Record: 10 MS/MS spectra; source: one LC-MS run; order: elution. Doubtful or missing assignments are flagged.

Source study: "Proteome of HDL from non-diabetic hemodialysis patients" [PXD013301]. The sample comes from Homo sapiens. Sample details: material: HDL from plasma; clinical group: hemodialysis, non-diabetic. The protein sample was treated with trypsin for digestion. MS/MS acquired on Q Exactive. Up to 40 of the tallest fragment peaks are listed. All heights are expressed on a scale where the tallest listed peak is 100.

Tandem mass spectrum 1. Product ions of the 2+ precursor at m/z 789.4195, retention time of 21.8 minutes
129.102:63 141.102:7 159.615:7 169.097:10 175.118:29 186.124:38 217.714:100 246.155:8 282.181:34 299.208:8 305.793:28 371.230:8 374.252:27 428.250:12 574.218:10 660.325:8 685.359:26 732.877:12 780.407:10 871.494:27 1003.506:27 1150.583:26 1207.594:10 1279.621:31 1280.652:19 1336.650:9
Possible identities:
  LK[+57.0215]EFGNTLEDKAR: 65%
  [+57.0215]-LKEFGNTLEDKAR: 5%
Fragment annotation (top candidate):
129.102 63 none
141.102 7 none
159.615 7 none
169.097 10 none
175.118 29 y1
186.124 38 none
217.714 100 none
246.155 8 y2
282.181 34 b2-NH3
299.208 8 b2
305.793 28 none
371.230 8 none
374.252 27 y3
428.250 12 b3
574.218 10 none
660.325 8 none
685.359 26 none
732.877 12 y12(2+)
780.407 10 precursor-H2O(2+)
871.494 27 none
1003.506 27 y9
1150.583 26 y10
1207.594 10 none
1279.621 31 y11
1280.652 19 none
1336.650 9 none

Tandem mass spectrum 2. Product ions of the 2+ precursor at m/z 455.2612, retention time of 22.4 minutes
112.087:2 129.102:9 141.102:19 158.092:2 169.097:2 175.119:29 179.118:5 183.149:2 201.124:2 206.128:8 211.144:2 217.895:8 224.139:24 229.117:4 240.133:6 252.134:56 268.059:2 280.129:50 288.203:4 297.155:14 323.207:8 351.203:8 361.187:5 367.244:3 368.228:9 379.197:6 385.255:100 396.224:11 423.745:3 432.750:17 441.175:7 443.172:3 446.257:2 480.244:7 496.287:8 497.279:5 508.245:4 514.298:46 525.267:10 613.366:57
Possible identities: unassigned

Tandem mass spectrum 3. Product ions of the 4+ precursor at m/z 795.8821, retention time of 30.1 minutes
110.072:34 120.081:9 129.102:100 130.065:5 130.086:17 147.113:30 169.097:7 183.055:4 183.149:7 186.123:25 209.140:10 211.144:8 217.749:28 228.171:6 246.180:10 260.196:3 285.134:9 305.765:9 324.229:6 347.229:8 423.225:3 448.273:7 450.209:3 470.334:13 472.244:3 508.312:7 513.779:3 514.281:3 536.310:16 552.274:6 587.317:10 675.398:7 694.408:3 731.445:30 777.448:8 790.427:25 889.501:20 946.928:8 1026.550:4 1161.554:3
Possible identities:
  GKW[+31.9898]ERPFEVKDTEEEDFHVDQVTTVK: 35%
Fragment annotation:
110.072 34 H immonium
120.081 9 F immonium
129.102 100 y1-H2O
130.065 5 none
130.086 17 y1-NH3
147.113 30 y1
169.097 7 b2-NH3
183.055 4 none
183.149 7 none
186.123 25 b2
209.140 10 none
211.144 8 none
217.749 28 none
228.171 6 y2-H2O
246.180 10 y2
260.196 3 none
285.134 9 int FH
305.765 9 none
324.229 6 none
347.229 8 y3
423.225 3 none
448.273 7 y4
450.209 3 none
470.334 13 none
472.244 3 none
508.312 7 none
513.779 3 y9(2+)
514.281 3 y9(2+)+i
536.310 16 none
552.274 6 none
587.317 10 y10(2+)
675.398 7 y6
694.408 3 none
731.445 30 none
777.448 8 none
790.427 25 y7
889.501 20 y8
946.928 8 b15(2+)
1026.550 4 y9
1161.554 3 b9

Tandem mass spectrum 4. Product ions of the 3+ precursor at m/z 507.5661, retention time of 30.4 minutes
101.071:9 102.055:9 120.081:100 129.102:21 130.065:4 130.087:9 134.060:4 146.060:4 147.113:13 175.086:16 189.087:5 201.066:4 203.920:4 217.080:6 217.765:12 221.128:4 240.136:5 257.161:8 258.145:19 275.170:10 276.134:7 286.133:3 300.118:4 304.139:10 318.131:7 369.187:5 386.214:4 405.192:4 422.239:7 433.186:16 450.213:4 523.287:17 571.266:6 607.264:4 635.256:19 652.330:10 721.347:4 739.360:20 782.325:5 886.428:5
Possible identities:
  MREW[+31.9898]FSETFQK: 65%
  M[+31.9898]REWFSETFQK: 20%
Fragment annotation (top candidate):
101.071 9 Q immonium
102.055 9 E immonium
120.081 100 F immonium
129.102 21 y1-H2O
130.065 4 none
130.087 9 y1-NH3
134.060 4 none
146.060 4 none
147.113 13 y1
175.086 16 none
189.087 5 int SE-CO
201.066 4 none
203.920 4 none
217.080 6 int SE
217.765 12 none
221.128 4 none
240.136 5 none
257.161 8 y2-H2O
258.145 19 y2-NH3
275.170 10 y2
276.134 7 int FQ
286.133 3 none
300.118 4 none
304.139 10 none
318.131 7 b4(2+)
369.187 5 none
386.214 4 none
405.192 4 none
422.239 7 y3
433.186 16 none
450.213 4 none
523.287 17 y4
571.266 6 none
607.264 4 a4
635.256 19 b4
652.330 10 y5
721.347 4 y6-H2O
739.360 20 y6
782.325 5 b5
886.428 5 y7

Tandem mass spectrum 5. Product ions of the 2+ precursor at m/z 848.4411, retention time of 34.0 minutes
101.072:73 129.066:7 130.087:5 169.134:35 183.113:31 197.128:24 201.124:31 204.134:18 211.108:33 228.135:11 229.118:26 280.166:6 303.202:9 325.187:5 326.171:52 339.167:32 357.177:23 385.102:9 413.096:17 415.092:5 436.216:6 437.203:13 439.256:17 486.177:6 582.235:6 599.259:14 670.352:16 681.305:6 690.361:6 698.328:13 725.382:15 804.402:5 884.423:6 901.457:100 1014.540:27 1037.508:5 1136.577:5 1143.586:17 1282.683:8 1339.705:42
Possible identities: unassigned

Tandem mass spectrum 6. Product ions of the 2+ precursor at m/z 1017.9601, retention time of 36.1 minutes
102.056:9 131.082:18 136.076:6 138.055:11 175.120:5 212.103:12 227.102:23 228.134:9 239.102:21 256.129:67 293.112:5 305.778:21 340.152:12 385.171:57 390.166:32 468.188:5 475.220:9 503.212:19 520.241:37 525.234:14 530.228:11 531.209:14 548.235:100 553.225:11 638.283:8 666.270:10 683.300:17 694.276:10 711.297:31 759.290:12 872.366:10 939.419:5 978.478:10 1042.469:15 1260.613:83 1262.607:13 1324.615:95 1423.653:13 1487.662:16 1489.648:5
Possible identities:
  [+57.0215]-TPEYYPNAGLIM[+15.9949]NYC[+57.0215]R: 65%
Fragment annotation:
102.056 9 E immonium
131.082 18 a1
136.076 6 Y immonium
138.055 11 none
175.120 5 y1
212.103 12 int PN
227.102 23 int PE
228.134 9 a2
239.102 21 none
256.129 67 b2
293.112 5 int EY
305.778 21 none
340.152 12 none
385.171 57 b3
390.166 32 int PEY
468.188 5 none
475.220 9 none
503.212 19 none
520.241 37 a4
525.234 14 none
530.228 11 b4-H2O
531.209 14 none
548.235 100 b4
553.225 11 int PEYY
638.283 8 none
666.270 10 none
683.300 17 a5
694.276 10 none
711.297 31 b5
759.290 12 y5
872.366 10 y6
939.419 5 none
978.478 10 y8-CH4SO
1042.469 15 y8
1260.613 83 y11-CH4SO
1262.607 13 none
1324.615 95 y11
1423.653 13 b12
1487.662 16 y12
1489.648 5 none

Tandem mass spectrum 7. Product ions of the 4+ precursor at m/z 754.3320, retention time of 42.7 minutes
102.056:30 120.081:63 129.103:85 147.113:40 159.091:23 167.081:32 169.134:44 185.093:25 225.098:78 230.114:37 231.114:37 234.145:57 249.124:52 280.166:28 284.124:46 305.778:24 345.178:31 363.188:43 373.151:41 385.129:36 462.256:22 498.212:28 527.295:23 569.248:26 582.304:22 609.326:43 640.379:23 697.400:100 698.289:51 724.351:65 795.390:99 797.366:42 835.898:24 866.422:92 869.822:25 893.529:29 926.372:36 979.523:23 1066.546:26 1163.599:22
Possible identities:
  SHC[+57.0215]IAEVENDEM[+15.9949]PADLPSLAADFVESK + an aluminium ion in place of three protons (+23.958 Da) (site open): 85%
Fragment annotation:
102.056 30 E immonium
120.081 63 F immonium
129.103 85 y1-H2O
147.113 40 y1
159.091 23 none
167.081 32 int PS-H2O
169.134 44 none
185.093 25 int PS
225.098 78 b2
230.114 37 none
231.114 37 none
234.145 57 y2
249.124 52 none
280.166 28 none
284.124 46 int PAD
305.778 24 none
345.178 31 y3-H2O
363.188 43 y3
373.151 41 none
385.129 36 b3
462.256 22 y4
498.212 28 b4
527.295 23 none
569.248 26 b5
582.304 22 y11(2+)
609.326 43 y5
640.379 23 none
697.400 100 none
698.289 51 b6
724.351 65 y6
795.390 99 y7
797.366 42 b7
835.898 24 none
866.422 92 y8
869.822 25 b15(2+)
893.529 29 none
926.372 36 b16(2+)
979.523 23 y9
1066.546 26 y10
1163.599 22 y11

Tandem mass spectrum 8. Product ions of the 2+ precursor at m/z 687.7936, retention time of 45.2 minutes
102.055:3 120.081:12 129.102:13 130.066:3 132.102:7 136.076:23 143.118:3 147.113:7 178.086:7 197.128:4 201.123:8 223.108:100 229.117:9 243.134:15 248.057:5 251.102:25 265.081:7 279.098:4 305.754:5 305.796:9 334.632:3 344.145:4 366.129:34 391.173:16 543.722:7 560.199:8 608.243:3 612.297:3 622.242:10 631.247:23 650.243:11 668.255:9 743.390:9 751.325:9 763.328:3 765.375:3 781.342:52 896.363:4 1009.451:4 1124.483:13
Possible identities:
  SYDLDPGAGSLEI, carrying a potassium ion in place of a proton (+37.956 Da) at an undetermined site: 40%
Fragment annotation:
102.055 3 none
120.081 12 none
129.102 13 none
130.066 3 none
132.102 7 y1
136.076 23 Y immonium
143.118 3 none
147.113 7 none
178.086 7 none
197.128 4 none
201.123 8 int SL
223.108 100 a2
229.117 9 int DL
243.134 15 none
248.057 5 none
251.102 25 b2
265.081 7 none
279.098 4 int YD
305.754 5 none
305.796 9 none
334.632 3 none
344.145 4 int DLD
366.129 34 b3
391.173 16 none
543.722 7 none
560.199 8 none
608.243 3 none
612.297 3 none
622.242 10 none
631.247 23 none
650.243 11 none
668.255 9 none
743.390 9 none
751.325 9 none
763.328 3 y8-H2O
765.375 3 none
781.342 52 y8
896.363 4 y9
1009.451 4 y10
1124.483 13 y11

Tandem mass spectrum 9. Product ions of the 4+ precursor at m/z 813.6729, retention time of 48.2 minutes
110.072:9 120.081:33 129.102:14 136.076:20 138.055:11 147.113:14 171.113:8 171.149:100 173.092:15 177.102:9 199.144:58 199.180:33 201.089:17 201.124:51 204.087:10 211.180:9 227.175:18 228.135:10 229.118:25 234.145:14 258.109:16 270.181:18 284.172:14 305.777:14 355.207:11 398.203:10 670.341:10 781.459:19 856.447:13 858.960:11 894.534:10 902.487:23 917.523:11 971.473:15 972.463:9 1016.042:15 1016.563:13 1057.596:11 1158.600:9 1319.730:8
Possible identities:
  VVAEGFDFAN[+0.9840]GINISPDGKYVYIAELLAHK: 80%
Fragment annotation:
110.072 9 H immonium
120.081 33 F immonium
129.102 14 y1-H2O
136.076 20 Y immonium
138.055 11 none
147.113 14 y1
171.113 8 int VA
171.149 100 a2
173.092 15 none
177.102 9 none
199.144 58 b2
199.180 33 int LL-CO
201.089 17 none
201.124 51 int IS
204.087 10 none
211.180 9 none
227.175 18 int LL
228.135 10 int IN
229.118 25 none
234.145 14 none
258.109 16 int AEG
270.181 18 b3
284.172 14 y2
305.777 14 none
355.207 11 y3
398.203 10 int PDGK
670.341 10 none
781.459 19 y7
856.447 13 none
858.960 11 y15(2+)
894.534 10 y8
902.487 23 y16(2+)
917.523 11 none
971.473 15 none
972.463 9 none
1016.042 15 y18(2+)
1016.563 13 none
1057.596 11 y9
1158.600 9 y21(2+)
1319.730 8 y11

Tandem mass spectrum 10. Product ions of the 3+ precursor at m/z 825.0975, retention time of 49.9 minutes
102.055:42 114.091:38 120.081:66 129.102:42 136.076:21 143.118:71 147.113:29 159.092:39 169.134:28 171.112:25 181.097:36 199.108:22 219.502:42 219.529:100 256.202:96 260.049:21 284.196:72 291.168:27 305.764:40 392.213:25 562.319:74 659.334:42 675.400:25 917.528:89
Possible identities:
  [+57.0215]-ILLM[+15.9949]DLNEEDPTVLELGITGSK: 35%
Fragment annotation:
102.055 42 E immonium
114.091 38 none
120.081 66 none
129.102 42 y1-H2O
136.076 21 none
143.118 71 a1
147.113 29 y1
159.092 39 none
169.134 28 none
171.112 25 b1
181.097 36 int PT-H2O
199.108 22 int PT
219.502 42 none
219.529 100 none
256.202 96 a2
260.049 21 none
284.196 72 b2
291.168 27 y3
305.764 40 none
392.213 25 y4
562.319 74 y6
659.334 42 b5
675.400 25 y7
917.528 89 y9